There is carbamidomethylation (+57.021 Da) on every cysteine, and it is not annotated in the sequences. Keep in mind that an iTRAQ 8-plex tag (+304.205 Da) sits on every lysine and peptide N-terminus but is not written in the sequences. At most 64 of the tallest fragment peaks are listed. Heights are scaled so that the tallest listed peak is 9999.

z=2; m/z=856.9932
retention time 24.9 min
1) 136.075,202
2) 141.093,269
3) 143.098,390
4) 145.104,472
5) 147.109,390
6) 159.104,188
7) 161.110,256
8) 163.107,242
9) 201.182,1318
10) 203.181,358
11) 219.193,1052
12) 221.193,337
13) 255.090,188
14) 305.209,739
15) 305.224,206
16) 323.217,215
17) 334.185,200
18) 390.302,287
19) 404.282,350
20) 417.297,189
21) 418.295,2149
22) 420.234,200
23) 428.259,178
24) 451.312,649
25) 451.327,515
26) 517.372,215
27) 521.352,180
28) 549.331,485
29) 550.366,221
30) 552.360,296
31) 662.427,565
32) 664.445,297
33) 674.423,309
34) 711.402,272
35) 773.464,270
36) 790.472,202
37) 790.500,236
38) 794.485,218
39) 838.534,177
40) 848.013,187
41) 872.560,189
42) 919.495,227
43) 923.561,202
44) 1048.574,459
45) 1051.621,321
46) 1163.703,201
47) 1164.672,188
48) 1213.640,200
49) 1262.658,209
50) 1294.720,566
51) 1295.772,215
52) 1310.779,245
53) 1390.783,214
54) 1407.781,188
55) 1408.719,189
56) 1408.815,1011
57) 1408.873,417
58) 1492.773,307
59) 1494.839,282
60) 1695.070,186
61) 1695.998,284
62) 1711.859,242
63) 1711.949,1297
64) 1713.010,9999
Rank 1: IMIQEELTK, high
Mods: only the fixed ones | Calculated monoisotopic mass: 1712.0004 Da | Error: -16.6 ppm | Share of listed intensity explained: 21% | Bonds covered: 8 of 8 | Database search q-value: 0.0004 | Observed mass: 1711.972 Da | Stretches of unproven order: none
Ion assignments:
1) 136.075,202 unassigned
2) 141.093,269 unassigned
3) 143.098,390 unassigned
4) 145.104,472 unassigned
5) 147.109,390 unassigned
6) 159.104,188 unassigned
7) 161.110,256 unassigned
8) 163.107,242 unassigned
9) 201.182,1318 unassigned
10) 203.181,358 unassigned
11) 219.193,1052 unassigned
12) 221.193,337 unassigned
13) 255.090,188 unassigned
14) 305.209,739 whole tag
15) 305.224,206 unassigned
16) 323.217,215 unassigned
17) 334.185,200 unassigned
18) 390.302,287 a1
19) 404.282,350 unassigned
20) 417.297,189 unassigned
21) 418.295,2149 b1
22) 420.234,200 unassigned
23) 428.259,178 unassigned
24) 451.312,649 y1
25) 451.327,515 unassigned
26) 517.372,215 unassigned
27) 521.352,180 unassigned
28) 549.331,485 b2
29) 550.366,221 unassigned
30) 552.360,296 y2
31) 662.427,565 b3
32) 664.445,297 unassigned
33) 674.423,309 unassigned
34) 711.402,272 unassigned
35) 773.464,270 b4-17
36) 790.472,202 b4
37) 790.500,236 unassigned
38) 794.485,218 y4
39) 838.534,177 unassigned
40) 848.013,187 parent-18^2
41) 872.560,189 unassigned
42) 919.495,227 b5
43) 923.561,202 unassigned
44) 1048.574,459 b6
45) 1051.621,321 unassigned
46) 1163.703,201 unassigned
47) 1164.672,188 y7
48) 1213.640,200 unassigned
49) 1262.658,209 unassigned
50) 1294.720,566 unassigned
51) 1295.772,215 unassigned
52) 1310.779,245 unassigned
53) 1390.783,214 unassigned
54) 1407.781,188 unassigned
55) 1408.719,189 unassigned
56) 1408.815,1011 unassigned
57) 1408.873,417 unassigned
58) 1492.773,307 unassigned
59) 1494.839,282 unassigned
60) 1695.070,186 unassigned
61) 1695.998,284 unassigned
62) 1711.859,242 unassigned
63) 1711.949,1297 unassigned
64) 1713.010,9999 unassigned

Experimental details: This sample is of Arachis hypogaea origin. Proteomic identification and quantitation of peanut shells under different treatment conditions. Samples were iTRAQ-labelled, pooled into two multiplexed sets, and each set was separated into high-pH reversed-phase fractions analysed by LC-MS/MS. Digestion of the proteins employed trypsin. Analysis was carried out on TripleTOF 5600.